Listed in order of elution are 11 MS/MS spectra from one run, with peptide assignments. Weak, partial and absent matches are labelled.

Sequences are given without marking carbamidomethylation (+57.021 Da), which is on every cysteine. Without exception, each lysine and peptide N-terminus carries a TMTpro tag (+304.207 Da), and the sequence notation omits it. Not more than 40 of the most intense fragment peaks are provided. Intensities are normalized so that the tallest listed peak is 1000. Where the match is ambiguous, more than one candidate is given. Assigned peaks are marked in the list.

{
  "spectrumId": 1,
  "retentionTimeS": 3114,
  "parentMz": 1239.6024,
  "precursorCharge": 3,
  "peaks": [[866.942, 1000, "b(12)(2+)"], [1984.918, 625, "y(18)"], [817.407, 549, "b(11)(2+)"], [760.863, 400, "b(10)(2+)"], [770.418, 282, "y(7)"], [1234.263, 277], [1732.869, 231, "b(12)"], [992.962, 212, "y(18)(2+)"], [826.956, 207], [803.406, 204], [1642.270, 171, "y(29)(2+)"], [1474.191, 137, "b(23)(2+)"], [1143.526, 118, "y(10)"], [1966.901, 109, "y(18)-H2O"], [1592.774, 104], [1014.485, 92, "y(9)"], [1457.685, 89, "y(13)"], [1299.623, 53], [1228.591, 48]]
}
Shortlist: {"EPGRPTPTY(ph)HLVPNTSQSQVEEDVSSPPQR": "80%", "EPGRPT(ph)PTYHLVPNTSQSQVEEDVSSPPQR": "5%"}
These differ only in where the modification sits.
Protein match: Y+L amino acid transporter 2 (SLC7A6, Q92536)
Residues: 5-34

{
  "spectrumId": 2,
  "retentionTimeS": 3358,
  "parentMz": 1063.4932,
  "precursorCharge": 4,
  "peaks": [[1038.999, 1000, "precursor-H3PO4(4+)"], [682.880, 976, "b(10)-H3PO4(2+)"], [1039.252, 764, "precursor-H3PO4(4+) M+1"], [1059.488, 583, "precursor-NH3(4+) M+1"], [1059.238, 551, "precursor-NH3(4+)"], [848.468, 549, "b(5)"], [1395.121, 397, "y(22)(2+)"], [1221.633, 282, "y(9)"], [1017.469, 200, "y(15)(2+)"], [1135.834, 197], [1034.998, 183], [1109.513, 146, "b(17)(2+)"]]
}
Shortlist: {"LATEEPPPRS(ph)PPESESEPY(ph)TFSHPNNGDVSSK": "45%", "LATEEPPPRS(ph)PPESESEPYTFS(ph)HPNNGDVSSK": "5%", "something else": "50%"}
These differ only in where the modification sits.

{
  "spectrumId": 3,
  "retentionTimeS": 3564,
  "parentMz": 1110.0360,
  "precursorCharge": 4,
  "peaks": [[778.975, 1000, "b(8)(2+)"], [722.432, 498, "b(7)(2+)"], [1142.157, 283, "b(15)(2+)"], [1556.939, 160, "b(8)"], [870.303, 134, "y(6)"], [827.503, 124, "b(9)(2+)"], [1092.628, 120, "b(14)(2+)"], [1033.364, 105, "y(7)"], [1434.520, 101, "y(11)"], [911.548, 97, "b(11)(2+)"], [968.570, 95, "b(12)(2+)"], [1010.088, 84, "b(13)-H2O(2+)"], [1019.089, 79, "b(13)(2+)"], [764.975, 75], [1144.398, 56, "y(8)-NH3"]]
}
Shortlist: {"KHQVVQDLPPANTFVGTGDTTSTGSEQYSDY(ph)SYR": "55%", "KHQVVQDLPPANTFVGTGDTTSTGSEQYSDYSY(ph)R": "35%"}
These differ only in where the modification sits.
Protein match: Protocadherin-1 (PCDH1, Q08174)
Residues: 990-1023

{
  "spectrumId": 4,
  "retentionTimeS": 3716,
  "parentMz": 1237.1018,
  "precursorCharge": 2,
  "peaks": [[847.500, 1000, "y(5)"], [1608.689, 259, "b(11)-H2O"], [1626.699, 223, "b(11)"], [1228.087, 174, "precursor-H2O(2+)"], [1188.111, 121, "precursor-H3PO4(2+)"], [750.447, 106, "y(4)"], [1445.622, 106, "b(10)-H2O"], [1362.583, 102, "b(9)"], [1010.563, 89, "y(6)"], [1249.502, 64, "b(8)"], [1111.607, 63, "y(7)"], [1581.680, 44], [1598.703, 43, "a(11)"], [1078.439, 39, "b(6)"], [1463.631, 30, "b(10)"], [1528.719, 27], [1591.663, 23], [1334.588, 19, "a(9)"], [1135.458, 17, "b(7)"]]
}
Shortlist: {"GQESEY(ph)GNITYPPAMK": "85%", "GQES(ph)EYGNITYPPAMK": "5%"}
These differ only in where the modification sits.
Molecular formula: C94[13C]14H168N21[15N]4O36PS
Mass error: -0.1 ppm
Share of listed intensity explained: 96%
Protein match: Tyrosine-protein phosphatase non-receptor type 6 (PTPN6, P29350)
Residues: 531-546

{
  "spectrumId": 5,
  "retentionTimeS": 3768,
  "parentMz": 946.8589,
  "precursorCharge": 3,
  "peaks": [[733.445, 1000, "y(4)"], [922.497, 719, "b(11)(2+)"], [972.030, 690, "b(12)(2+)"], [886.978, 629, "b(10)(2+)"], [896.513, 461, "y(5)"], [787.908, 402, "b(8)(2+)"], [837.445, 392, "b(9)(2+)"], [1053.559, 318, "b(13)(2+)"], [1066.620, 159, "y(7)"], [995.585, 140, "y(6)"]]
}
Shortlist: {"VKPPEGY(ph)DVVAVYPNAK": "90%"}
Molecular formula: C110[13C]21H208N23[15N]6O37P
Mass error: -0.1 ppm
Share of listed intensity explained: 100%
Protein match: PDZ and LIM domain protein 4 (PDLIM4, P50479)
Residues: 310-326

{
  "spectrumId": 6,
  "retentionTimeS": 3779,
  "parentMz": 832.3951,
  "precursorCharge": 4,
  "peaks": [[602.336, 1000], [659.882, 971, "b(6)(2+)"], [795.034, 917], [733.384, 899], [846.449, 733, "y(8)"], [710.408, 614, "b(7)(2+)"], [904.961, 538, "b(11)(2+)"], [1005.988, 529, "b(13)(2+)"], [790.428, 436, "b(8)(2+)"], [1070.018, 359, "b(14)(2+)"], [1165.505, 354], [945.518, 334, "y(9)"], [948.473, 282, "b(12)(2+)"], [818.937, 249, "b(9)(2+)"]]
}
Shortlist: {"SYKAPYTCGGDSDQY(ph)VLMSSPVGR": "90%"}
Molecular formula: C129[13C]14H223N32[15N]4O48PS2
Mass error: -4.0 ppm
Share of listed intensity explained: 61%
Protein match: Insulin receptor substrate 2 (IRS2, Q9Y4H2)
Residues: 809-832

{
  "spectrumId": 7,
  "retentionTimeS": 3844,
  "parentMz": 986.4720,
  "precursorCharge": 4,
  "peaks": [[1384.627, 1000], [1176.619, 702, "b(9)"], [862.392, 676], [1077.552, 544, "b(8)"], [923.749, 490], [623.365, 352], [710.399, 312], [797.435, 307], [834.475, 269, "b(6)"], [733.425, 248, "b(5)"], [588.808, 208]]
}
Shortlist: {"NVSAGTQDVPSPPSDYVERVDSPMAY(ph)SSNGK": "35%", "NVSAGTQDVPSPPSDY(ph)VERVDSPMAYSSNGK": "10%", "something else": "55%"}
These differ only in where the modification sits.

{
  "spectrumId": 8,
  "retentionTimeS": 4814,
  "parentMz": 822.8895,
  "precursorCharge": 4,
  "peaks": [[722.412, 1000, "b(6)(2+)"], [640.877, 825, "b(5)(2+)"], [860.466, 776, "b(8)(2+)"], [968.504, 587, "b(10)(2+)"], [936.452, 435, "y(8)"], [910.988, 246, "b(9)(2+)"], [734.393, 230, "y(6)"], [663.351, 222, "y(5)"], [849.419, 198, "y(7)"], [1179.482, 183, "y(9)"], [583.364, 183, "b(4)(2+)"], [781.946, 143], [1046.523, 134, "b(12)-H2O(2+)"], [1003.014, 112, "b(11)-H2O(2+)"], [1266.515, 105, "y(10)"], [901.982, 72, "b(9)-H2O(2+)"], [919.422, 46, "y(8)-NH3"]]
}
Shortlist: {"WKLEDYFETDSSY(ph)SDANNFIR": "75%", "WKLEDYFETDSS(ph)YSDANNFIR": "15%", "WKLEDYFETDS(ph)SYSDANNFIR": "10%"}
These differ only in where the modification sits.
Protein match: Tyrosine-protein kinase FRK (FRK, P42685)
Residues: 485-505

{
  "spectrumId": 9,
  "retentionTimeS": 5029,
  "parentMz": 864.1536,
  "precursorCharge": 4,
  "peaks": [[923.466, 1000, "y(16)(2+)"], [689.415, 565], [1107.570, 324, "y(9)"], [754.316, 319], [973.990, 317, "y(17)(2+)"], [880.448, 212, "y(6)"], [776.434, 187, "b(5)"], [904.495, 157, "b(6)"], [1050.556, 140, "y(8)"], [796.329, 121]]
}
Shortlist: {"GPVMSQY(ph)DNMTPAVQDDLGGIY(ph)VIHLR": "80%", "GPVMSQYDNMT(ph)PAVQDDLGGIY(ph)VIHLR": "5%"}
These differ only in where the modification sits.
Protein match: Rho GTPase-activating protein 32 (ARHGAP32, A7KAX9)
Residues: 1767-1793

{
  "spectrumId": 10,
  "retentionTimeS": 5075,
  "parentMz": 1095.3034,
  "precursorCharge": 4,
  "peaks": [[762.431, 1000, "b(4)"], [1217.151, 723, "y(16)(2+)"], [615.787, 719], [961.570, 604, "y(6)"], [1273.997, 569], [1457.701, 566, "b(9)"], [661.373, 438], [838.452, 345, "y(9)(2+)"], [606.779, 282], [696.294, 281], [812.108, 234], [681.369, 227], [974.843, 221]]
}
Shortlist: {"EVQTPQY(ph)LNPFDEPEAFVTIKDS(ph)PPQSTK": "55%", "something else": "45%"}

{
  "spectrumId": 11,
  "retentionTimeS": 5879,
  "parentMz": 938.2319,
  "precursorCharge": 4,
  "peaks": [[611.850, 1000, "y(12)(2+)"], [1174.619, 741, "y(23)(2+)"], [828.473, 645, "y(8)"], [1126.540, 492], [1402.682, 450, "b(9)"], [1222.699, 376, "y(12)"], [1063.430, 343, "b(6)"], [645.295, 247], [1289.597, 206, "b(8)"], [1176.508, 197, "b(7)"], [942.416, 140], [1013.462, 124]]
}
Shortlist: {"TPSDY(ph)DLLIPPLGEDAFDALPPSLPPPPPPAR": "60%", "something else": "40%"}

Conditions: The material is from Homo sapiens. Urea lysis, trypsin digestion, phosphotyrosine immunoprecipitation or global IMAC enrichment after high-pH RP fractionation (12 fractions), TMTpro 16-plex labelling, nanoLC-MS/MS on Q Exactive HF-X with top-20 DDA. Recorded for this sample: strain: Cuto28 (ROS1 fusion lung adenocarcinoma cell line); material: cells. Digestion protease: trypsin.